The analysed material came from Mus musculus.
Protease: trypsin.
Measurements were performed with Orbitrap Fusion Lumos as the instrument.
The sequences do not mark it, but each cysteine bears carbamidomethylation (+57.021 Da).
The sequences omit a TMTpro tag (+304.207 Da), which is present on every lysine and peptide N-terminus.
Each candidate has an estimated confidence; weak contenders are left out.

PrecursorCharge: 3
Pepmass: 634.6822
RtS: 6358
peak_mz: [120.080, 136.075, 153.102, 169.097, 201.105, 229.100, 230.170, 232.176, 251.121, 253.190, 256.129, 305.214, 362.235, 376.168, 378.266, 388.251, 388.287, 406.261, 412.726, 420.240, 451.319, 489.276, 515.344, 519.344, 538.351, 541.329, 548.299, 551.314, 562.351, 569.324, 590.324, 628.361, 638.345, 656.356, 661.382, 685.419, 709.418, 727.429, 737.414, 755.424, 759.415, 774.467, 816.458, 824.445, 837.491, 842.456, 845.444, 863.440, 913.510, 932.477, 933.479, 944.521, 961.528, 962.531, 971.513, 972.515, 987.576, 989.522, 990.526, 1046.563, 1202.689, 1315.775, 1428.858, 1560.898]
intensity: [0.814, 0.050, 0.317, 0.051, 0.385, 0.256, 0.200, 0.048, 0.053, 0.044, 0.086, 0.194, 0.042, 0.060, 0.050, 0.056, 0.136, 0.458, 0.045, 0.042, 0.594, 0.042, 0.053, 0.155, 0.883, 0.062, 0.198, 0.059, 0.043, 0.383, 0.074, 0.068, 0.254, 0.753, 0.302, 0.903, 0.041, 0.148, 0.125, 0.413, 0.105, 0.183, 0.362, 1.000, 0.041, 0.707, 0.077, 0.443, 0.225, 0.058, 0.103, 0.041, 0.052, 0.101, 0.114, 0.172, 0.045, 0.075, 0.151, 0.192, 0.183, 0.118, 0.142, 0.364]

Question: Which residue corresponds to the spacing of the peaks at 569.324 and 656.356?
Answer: Gap of 87.032 observed, consistent with residue mass 87.032 for serine (S).

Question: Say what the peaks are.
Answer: 451.319 (y1+ +K) | 538.351 (y2+ +S) | 685.419 (y3+ +F) | 816.458 (y4+ +M) | 913.510 (y5+ +P) | 406.261 (b1+ +T) | 569.324 (b2+ +Y) | 656.356 (b3+ +S) | 755.424 (b4+ +V) | 842.456 (b5+ +S) | 989.522 (b6+ +F) | 551.314 (b2-H2O+) | 638.345 (b3-H2O+) | 737.414 (b4-H2O+) | 824.445 (b5-H2O+) | 971.513 (b6-H2O+) | 378.266 (a1+) | 541.329 (a2+) | 628.361 (a3+) | 727.429 (a4+) | 961.528 (a6+) | 201.105 (int(PM-CO)) | 229.100 (int(PM)) | 376.168 (int(FPM)) | 120.080 (F immonium) | 136.075 (Y immonium) | 305.214 (cleaved tag)

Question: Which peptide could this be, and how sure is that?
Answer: TYSVSFPMFSK
Match confidence: 99%
Lower-ranked matches: none found

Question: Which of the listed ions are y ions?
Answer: y1, y2, y3, y4 and y5.

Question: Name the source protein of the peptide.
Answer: Glutathione peroxidase 7 (Gpx7, Q99LJ6), residues 106 to 116.

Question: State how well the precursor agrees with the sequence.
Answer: The m/z calculates to 634.6824, so the error is -0.3 ppm.

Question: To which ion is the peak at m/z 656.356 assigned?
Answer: The ion at m/z 656.356 is b3+, corresponding to the first 3 residues (TYS), charge 1+.